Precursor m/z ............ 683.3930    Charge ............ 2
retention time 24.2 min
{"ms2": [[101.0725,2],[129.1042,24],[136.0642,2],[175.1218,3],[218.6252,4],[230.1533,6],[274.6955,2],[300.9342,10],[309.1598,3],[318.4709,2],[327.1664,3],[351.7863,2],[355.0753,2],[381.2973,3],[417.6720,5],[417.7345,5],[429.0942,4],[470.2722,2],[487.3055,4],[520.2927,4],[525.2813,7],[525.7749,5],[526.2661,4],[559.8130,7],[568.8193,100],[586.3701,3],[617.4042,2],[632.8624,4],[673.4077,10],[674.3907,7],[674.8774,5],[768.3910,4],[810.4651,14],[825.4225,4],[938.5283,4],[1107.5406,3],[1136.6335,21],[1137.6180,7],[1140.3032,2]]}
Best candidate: TKPTQHSVAQLR [0.99]
Molecular formula: C58H100N20O18; Calculated monoisotopic mass: 1364.7524 Da; Explained intensity: 64%
Identified fragments: 101.07 (imm. Q); 175.12 (y1); 230.15 (b2); 470.27 (y4-17); 487.31 (y4); 520.29 (y9^2+); 559.81 (y10-18^2+); 568.82 (y10^2+); 586.37 (y5); 632.86 (y11^2+); 673.41 (y6); 674.39 (precursor-18^2+); 674.88 (precursor-17^2+); 810.47 (y7); 938.53 (y8); 1136.63 (y10)

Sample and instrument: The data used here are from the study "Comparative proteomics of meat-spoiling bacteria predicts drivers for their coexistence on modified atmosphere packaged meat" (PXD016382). The sample: material: bacterial cells; medium: meat simulation medium; time: exponential growth phase. Proteolytic enzyme: trypsin. The fragmentation method was HCD, and the measurements were made on Q Exactive HF-X.